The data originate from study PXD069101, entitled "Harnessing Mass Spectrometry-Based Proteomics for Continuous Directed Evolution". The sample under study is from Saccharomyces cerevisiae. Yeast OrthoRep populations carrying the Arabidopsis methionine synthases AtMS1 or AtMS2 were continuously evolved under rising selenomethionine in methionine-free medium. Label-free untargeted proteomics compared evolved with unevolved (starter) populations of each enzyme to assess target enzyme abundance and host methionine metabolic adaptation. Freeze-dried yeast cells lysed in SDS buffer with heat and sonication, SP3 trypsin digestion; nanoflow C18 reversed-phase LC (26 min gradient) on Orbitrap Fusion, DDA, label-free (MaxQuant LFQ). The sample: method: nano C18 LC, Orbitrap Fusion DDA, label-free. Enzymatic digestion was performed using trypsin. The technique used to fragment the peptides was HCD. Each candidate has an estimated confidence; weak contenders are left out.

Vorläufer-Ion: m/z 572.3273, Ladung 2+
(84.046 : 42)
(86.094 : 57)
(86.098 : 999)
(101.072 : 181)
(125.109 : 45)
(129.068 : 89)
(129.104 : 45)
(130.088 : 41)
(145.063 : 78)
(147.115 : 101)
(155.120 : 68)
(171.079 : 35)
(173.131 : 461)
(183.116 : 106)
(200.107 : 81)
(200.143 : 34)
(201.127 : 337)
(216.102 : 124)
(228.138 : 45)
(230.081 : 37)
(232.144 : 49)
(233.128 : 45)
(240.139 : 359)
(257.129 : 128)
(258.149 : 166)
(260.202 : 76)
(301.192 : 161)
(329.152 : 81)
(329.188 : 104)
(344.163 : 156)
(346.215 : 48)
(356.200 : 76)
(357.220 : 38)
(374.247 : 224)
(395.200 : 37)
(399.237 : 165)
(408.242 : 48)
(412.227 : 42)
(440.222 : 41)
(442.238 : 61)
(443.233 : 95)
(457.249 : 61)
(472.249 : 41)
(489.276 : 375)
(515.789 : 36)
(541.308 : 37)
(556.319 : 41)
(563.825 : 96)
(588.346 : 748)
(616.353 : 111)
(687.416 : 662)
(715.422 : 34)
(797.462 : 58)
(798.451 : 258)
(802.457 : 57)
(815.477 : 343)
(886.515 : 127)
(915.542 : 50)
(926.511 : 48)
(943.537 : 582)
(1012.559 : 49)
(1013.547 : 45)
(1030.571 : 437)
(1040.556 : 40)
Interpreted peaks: imm. Q-NH3 = 84.046 | imm. L/I = 86.098 | imm. Q = 101.072 | internal-GA = 129.068 | y1-H2O = 129.104 | y1-NH3 = 130.088 | internal-SG = 145.063 | y1 = 147.115 | a2 = 173.131 | b2-H2O = 183.116 | internal-AQ = 200.107 | internal-QV-CO = 200.143 | b2 = 201.127 | internal-SGA = 216.102 | internal-QV = 228.138 | internal-DN = 230.081 | b3-H2O = 240.139 | internal-GAQ = 257.129 | b3 = 258.149 | y2 = 260.202 | a4 = 301.192 | internal-VDN = 329.152 | b4 = 329.188 | internal-SGAQ = 344.163 | internal-GAQV = 356.200 | y3-NH3 = 357.220 | y3 = 374.247 | y7-H2O++ = 399.237 | y7++ = 408.242 | b5-NH3 = 440.222 | internal-QVVD = 442.238 | b5 = 457.249 | y4-NH3 = 472.249 | y4 = 489.276 | y10++ = 515.789 | b6 = 556.319 | y5 = 588.346 | y6 = 687.416 | y7-H2O = 797.462 | y7-NH3 = 798.451 | y7 = 815.477 | y8 = 886.515 | y9-NH3 = 926.511 | y9 = 943.537 | y10-H2O = 1012.559 | y10-NH3 = 1013.547 | y10 = 1030.571
Putative IDs:
  LSGAQVVDNLK [0.99]
Modifications: none
Molecular formula: C49H86N14O17
Theoretical neutral mass: 1142.6295 Da
Matched intensity: 90%
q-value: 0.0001
From protein: Homocysteine/cysteine synthase (MET17, P06106)
Taxon: Saccharomyces cerevisiae